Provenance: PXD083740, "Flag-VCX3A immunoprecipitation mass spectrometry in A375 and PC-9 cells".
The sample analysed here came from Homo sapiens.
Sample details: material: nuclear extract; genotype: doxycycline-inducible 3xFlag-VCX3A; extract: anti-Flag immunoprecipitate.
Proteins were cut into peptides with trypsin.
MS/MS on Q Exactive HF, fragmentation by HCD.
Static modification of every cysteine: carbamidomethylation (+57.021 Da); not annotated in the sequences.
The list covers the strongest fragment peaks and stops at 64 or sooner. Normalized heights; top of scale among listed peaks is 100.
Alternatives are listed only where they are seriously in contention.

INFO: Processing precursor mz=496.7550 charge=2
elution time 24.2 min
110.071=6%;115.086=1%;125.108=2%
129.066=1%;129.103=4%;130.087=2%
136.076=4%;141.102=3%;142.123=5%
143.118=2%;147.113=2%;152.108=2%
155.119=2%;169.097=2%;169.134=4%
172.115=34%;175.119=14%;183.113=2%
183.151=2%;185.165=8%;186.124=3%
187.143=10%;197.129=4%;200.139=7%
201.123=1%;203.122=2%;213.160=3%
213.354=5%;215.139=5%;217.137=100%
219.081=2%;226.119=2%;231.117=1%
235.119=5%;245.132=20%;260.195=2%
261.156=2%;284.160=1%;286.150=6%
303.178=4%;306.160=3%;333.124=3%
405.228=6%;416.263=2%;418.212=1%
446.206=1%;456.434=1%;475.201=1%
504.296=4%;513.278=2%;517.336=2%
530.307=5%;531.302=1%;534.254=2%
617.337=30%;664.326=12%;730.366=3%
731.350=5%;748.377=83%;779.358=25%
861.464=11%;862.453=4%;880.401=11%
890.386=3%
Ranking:
1. MIMSNIQR	high, 99%
Mods: none
Chemical formula: C40H73N13O12S2
Theoretical neutral mass: 991.4943 Da
Error: +1.1 ppm
Bonds covered: 7 of 7
Observed mass: 991.495 Da
Termini: one end was not made by the enzyme
Peak identities:
ion	m/z
y1	175.12
a2	217.14
MS internal	219.08
b2	245.13
y2-NH3	286.15
y2	303.18
MSN internal	333.12
y3	416.26
IMSN internal	446.21
y4-NH3	513.28
y4	530.31
y5	617.34
y6-H2O	730.37
y6-NH3	731.35
y6	748.38
y7	861.46